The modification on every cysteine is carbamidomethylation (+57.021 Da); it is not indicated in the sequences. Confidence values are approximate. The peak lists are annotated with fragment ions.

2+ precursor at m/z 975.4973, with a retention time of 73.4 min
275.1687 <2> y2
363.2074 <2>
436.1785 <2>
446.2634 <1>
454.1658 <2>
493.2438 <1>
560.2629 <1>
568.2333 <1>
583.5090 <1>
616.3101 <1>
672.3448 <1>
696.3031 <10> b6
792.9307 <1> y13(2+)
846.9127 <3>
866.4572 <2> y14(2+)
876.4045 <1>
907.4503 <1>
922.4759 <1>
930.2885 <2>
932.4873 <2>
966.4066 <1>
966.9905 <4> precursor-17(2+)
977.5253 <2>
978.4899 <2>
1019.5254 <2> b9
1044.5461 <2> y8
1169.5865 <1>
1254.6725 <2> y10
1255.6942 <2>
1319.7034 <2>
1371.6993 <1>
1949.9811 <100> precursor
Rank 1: SMFSKDPIINLENWQK, 90%
PTMs: none
Cleavages seen: 6 of 15
Residues the ladder does not order: S1-M2, S4-D6, P7-I8, N10-W14, Q15-K16

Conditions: Organism(s): Flavobacterium johnsoniae. Sample details: medium: CYE medium. Protease for the digest: trypsin. MS used: timsTOF Pro.